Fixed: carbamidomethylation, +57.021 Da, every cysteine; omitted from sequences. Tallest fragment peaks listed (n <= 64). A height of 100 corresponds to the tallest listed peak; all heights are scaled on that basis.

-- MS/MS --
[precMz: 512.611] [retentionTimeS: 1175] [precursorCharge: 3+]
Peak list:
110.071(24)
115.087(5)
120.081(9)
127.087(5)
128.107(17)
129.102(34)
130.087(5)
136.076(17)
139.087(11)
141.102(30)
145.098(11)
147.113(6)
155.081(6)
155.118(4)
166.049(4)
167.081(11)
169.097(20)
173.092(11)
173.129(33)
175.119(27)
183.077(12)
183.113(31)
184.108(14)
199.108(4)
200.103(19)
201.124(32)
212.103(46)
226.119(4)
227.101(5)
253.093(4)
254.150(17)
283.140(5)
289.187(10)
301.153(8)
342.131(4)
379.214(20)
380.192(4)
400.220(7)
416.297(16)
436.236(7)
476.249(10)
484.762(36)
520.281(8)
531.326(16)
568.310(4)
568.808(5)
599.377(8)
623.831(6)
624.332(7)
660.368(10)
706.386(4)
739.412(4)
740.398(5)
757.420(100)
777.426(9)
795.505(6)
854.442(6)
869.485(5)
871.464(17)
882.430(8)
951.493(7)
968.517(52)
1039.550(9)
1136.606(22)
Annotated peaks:
int PA-CO: 141.102
int TA-CO: 145.098
int TA-H2O: 155.081
int PA: 169.097
int TA: 173.092
a2: 173.129
y1: 175.119
b2-H2O: 183.113
int PN-CO: 184.108
int PE-CO: 199.108
int AQ: 200.103
b2: 201.124
int PN: 212.103
int QP: 226.119
int PE: 227.101
b3-H2O: 254.150
int APN: 283.140
int TAQ: 301.153
int PED: 342.131
y6²⁺: 379.214
int PAPN: 380.192
b4: 400.220
y3: 416.297
y7²⁺: 436.236
y8-NH3²⁺: 476.249
y8²⁺: 484.762
y9²⁺: 520.281
y4: 531.326
b6: 568.310
y10²⁺: 568.808
y11-H2O²⁺: 623.831
y11-H2O²⁺+i: 624.332
y5: 660.368
y6-H2O: 739.412
y6-NH3: 740.398
y6: 757.420
y7-NH3: 854.442
y7: 871.464
y8-NH3: 951.493
y8: 968.517
y9: 1039.550
y10: 1136.606
Suggested sequence: VTAQPAPNPEDLKR
Certainty: 99%
Could also be: n/a
Molecular formula: C66H110N20O22 | Calculated monoisotopic mass: 1534.8104 Da | Share of listed intensity explained: 76% | Bonds covered: 10 of 13 | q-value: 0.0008 | Source protein: Alpha-2-macroglobulin (A2M, Q7SIH1) | Species: Bos taurus | Observed mass: 1534.811 Da | Peptide ends: one end was not made by the enzyme | Residues the ladder does not order: V1-T2, A3-Q4, L12-K13

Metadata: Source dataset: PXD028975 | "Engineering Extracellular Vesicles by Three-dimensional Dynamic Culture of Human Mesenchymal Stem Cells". Source species: Homo sapiens. Sample conditions: strain: primary bone marrow mesenchymal stem cells; material: extracellular vesicles from conditioned medium; treatment: 3D dynamic aggregate culture; medium: alpha-MEM with 10% EV-depleted fetal bovine serum; extract: PEG precipitation, S-trap digest, high pH reversed-phase fractionation. Proteins were digested with trypsin. Mass spectrometer: Q Exactive HF.